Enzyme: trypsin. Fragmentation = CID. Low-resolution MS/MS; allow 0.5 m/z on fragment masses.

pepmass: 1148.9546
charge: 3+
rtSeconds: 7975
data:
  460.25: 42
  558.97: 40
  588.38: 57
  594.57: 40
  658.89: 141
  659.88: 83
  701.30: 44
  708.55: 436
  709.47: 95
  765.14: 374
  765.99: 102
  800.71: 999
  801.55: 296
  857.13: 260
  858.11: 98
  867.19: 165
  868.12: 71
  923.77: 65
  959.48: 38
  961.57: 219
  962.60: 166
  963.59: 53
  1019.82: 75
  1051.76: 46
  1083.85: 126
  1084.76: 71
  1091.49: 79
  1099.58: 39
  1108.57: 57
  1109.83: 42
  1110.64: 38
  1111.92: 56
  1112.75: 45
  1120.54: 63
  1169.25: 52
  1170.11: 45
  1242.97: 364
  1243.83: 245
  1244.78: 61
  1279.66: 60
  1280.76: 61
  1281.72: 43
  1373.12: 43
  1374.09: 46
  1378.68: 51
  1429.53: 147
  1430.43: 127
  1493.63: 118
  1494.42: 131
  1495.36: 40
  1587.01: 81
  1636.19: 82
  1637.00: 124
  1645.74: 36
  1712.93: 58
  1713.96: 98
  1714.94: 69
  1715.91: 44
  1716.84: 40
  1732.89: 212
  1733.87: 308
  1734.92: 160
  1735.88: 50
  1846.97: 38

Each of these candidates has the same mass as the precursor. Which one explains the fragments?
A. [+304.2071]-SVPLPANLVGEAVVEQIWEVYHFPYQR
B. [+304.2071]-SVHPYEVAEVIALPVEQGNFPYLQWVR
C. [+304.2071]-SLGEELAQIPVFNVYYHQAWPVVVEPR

Result: B, [+304.2071]-SVHPYEVAEVIALPVEQGNFPYLQWVR.

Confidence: 0.99
Ion assignments: 460.25 y_3+ | 588.38 y_4+ | 701.30 y_5+ | 961.57 y_7+ | 1108.57 y_8+ | 1279.66 y_10+ | 1732.89 y_14+ | 867.19 y_14++ | 923.77 y_15++ | 558.97 b_7++ | 594.57 b_8++ | 658.89 b_9++ | 708.55 b_10++ | 765.14 b_11++ | 800.71 b_12++ | 1712.93 b_13+ | 857.13 b_13++ | 1019.82 b_16++ | 1083.85 b_17++ | 1169.25 b_19++ | 1242.97 b_20++ | 1429.53 b_23++ | 1493.63 b_24++ | 1636.19 b_26++ | 1091.49 y_8-NH3+ | 962.60 y_7+ iso1 | 1280.76 y_10+ iso1